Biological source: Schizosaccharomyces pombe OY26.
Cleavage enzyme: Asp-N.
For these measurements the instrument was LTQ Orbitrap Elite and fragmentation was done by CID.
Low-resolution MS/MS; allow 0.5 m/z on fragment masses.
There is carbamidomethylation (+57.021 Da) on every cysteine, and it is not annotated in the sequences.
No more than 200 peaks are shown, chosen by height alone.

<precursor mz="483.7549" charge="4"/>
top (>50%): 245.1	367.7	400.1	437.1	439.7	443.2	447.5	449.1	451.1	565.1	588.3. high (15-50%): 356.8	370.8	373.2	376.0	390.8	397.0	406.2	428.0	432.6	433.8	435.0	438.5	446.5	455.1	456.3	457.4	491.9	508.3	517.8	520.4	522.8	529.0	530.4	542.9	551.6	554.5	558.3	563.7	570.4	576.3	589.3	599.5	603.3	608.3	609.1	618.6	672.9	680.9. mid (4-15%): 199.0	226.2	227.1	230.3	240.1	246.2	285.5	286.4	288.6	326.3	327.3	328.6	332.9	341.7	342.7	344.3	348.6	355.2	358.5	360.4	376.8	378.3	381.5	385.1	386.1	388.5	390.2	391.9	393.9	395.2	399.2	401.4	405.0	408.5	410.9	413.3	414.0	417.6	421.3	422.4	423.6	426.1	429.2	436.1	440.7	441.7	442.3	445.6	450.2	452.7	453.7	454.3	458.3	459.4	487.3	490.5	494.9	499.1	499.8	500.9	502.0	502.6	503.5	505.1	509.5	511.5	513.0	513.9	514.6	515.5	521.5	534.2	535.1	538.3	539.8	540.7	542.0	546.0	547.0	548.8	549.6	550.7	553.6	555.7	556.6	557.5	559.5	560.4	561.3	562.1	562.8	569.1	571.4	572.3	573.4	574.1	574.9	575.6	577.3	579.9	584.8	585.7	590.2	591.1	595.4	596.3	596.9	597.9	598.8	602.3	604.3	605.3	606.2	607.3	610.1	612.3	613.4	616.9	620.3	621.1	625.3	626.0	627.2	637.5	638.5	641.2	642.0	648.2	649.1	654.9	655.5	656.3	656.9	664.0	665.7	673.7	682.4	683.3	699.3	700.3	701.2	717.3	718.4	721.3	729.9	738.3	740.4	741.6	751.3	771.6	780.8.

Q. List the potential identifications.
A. DRIAFHKFLSENTKPE [firm, 99%]

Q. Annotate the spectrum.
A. 245.1 -> y2, 373.2 -> y3, 449.1 -> b11³⁺, 459.4 -> y8²⁺, 508.3 -> b8²⁺, 565.1 -> b9²⁺, 588.3 -> y5, 589.3 -> y5 13C, 603.3 -> b5, 604.3 -> b5 13C, 672.9 -> b11²⁺, 717.3 -> y6, 740.4 -> b6

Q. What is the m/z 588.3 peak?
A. The ion y5 accounts for m/z 588.3: the last 5 residues (NTKPE), charge 1+.

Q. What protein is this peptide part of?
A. Oxysterol-binding protein homolog C23B6.01c (SPCC23B6.01c, Q9UUA1), residues 391 to 406.

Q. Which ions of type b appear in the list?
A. b5, b6, b8, b9 and b11.